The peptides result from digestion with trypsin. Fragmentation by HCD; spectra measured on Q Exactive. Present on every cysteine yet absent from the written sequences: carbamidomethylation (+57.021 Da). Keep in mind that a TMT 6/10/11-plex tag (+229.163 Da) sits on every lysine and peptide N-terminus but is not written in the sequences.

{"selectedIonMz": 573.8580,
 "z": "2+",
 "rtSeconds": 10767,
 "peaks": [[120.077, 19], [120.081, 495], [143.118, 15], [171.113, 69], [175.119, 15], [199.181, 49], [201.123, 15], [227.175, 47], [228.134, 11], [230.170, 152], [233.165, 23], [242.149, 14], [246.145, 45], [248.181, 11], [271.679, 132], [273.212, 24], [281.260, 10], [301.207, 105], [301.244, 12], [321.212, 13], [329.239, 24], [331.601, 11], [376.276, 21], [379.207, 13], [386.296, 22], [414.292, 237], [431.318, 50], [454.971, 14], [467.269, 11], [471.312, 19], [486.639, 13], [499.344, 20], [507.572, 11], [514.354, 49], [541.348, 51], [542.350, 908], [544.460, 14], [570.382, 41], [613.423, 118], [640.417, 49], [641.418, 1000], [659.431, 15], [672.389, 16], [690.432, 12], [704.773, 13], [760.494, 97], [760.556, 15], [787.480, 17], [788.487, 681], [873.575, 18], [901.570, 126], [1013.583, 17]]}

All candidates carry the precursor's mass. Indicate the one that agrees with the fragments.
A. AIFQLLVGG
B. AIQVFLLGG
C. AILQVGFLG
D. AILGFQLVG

Answer: B, AIQVFLLGG.

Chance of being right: 0.99
Peak identities: {"120.081": "F immonium", "143.118": "internal-LG-CO", "171.113": "internal-LG", "199.181": "internal-LL-CO", "227.175": "internal-LL", "228.134": "y3-H2O", "230.170": "whole tag", "242.149": "internal-IQ", "246.145": "y3", "273.212": "a1", "301.207": "b1", "386.296": "a2", "414.292": "b2", "514.354": "a3", "542.350": "b3", "613.423": "a4", "641.418": "b4", "760.494": "a5", "788.487": "b5", "873.575": "a6", "901.570": "b6"}